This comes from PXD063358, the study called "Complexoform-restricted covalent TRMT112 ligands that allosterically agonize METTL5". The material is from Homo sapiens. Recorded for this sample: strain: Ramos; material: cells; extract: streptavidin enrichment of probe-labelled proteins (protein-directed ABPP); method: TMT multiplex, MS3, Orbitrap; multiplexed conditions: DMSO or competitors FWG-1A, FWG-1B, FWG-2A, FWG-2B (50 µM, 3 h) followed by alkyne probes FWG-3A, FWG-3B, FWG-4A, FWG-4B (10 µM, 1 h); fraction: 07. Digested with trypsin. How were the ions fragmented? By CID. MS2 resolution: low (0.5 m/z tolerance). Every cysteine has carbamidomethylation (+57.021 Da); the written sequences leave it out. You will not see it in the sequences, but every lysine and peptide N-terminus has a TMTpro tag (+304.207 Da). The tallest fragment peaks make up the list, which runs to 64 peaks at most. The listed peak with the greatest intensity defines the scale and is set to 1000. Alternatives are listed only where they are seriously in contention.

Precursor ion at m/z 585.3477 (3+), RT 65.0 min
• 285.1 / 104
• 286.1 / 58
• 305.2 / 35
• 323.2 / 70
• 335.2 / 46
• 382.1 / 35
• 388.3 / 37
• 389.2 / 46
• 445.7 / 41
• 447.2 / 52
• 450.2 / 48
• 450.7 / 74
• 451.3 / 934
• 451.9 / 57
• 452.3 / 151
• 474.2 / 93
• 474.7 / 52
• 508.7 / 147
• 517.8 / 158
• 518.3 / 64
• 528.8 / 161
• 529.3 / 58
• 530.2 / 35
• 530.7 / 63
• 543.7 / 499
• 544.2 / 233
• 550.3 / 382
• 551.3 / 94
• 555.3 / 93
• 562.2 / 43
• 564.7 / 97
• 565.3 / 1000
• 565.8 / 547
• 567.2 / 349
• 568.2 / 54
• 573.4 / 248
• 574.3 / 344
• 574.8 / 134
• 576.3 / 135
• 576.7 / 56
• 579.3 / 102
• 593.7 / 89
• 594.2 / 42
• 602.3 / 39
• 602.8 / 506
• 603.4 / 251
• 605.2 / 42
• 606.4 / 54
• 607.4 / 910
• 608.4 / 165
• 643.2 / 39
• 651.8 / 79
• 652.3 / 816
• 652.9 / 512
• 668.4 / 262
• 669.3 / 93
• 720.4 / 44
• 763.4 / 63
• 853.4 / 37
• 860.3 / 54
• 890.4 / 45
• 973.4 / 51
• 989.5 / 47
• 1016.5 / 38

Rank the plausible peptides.
DAASAGLGSIGVK
Conf.: very high

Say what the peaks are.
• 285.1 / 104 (?)
• 286.1 / 58 (?)
• 305.2 / 35 (?)
• 323.2 / 70 (?)
• 335.2 / 46 (?)
• 382.1 / 35 (?)
• 388.3 / 37 (?)
• 389.2 / 46 (b6^2+)
• 445.7 / 41 (b7^2+)
• 447.2 / 52 (?)
• 450.2 / 48 (?)
• 450.7 / 74 (?)
• 451.3 / 934 (y1)
• 451.9 / 57 (?)
• 452.3 / 151 (?)
• 474.2 / 93 (b8^2+)
• 474.7 / 52 (?)
• 508.7 / 147 (b9-H2O^2+ or y8-H2O^2+)
• 517.8 / 158 (y8^2+ or b9^2+)
• 518.3 / 64 (?)
• 528.8 / 161 (?)
• 529.3 / 58 (?)
• 530.2 / 35 (?)
• 530.7 / 63 (?)
• 543.7 / 499 (?)
• 544.2 / 233 (b3-H2O or y9-H2O^2+)
• 550.3 / 382 (y2)
• 551.3 / 94 (y2 iso1)
• 555.3 / 93 (?)
• 562.2 / 43 (b3)
• 564.7 / 97 (?)
• 565.3 / 1000 (b10-H2O^2+)
• 565.8 / 547 (?)
• 567.2 / 349 (?)
• 568.2 / 54 (?)
• 573.4 / 248 (?)
• 574.3 / 344 (b10^2+)
• 574.8 / 134 (?)
• 576.3 / 135 (?)
• 576.7 / 56 (?)
• 579.3 / 102 (parent-H2O^3+)
• 593.7 / 89 (b11-H2O^2+)
• 594.2 / 42 (?)
• 602.3 / 39 (?)
• 602.8 / 506 (b11^2+)
• 603.4 / 251 (?)
• 605.2 / 42 (?)
• 606.4 / 54 (?)
• 607.4 / 910 (y3)
• 608.4 / 165 (y3 iso1)
• 643.2 / 39 (?)
• 651.8 / 79 (?)
• 652.3 / 816 (b12^2+)
• 652.9 / 512 (?)
• 668.4 / 262 (?)
• 669.3 / 93 (?)
• 720.4 / 44 (?)
• 763.4 / 63 (?)
• 853.4 / 37 (?)
• 860.3 / 54 (?)
• 890.4 / 45 (b7)
• 973.4 / 51 (?)
• 989.5 / 47 (?)
• 1016.5 / 38 (?)

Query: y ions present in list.
y1, y2 and y3.

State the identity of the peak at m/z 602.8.
At m/z 602.8: b11^2+, corresponding to the first 11 residues (DAASAGLGSIG), charge 2+.